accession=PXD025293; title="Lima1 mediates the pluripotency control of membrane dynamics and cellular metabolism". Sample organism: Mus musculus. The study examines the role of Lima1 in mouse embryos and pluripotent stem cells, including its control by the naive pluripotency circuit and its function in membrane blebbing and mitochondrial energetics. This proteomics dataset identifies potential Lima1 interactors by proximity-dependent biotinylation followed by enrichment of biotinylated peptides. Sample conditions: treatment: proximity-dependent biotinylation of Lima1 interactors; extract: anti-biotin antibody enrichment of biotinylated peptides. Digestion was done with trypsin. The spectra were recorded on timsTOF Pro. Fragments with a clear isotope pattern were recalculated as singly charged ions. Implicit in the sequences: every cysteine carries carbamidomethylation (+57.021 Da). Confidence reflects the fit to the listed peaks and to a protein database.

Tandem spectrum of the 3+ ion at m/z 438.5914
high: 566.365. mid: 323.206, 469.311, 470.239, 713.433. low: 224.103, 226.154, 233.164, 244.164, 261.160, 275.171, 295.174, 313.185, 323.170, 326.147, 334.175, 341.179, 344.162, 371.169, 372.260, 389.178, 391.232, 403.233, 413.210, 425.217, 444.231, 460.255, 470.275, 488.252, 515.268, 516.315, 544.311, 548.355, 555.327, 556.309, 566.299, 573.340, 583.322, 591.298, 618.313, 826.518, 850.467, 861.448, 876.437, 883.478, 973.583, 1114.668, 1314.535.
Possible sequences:
1. GPSVFLFPPKPK: 0.50
2. GPSVFIFPPKPK: 0.50
I/L variants: identical fragment masses.
Precursor neutral mass: 1312.752 Da
Identified fragments for the first candidate:
y2 +PK: 244.164
y3 +K: 372.260
y4 +P: 469.311
y5 +P: 566.365
y6 +F: 713.433
y7 +L: 826.518
y8 +F: 973.583
b4: 341.179
b5 +F: 488.252
y2-18: 226.154
y5-17(2+): 275.171
b3-18: 224.103
b4-18: 323.170
b5-18: 470.239
b6-18: 583.322
a4: 313.185
a5: 460.255
int. FL-28: 233.164
int. FL: 261.160
int. PPK: 323.206
int. SVF: 334.175
int. FPPK: 470.275
int. PSVFL: 544.311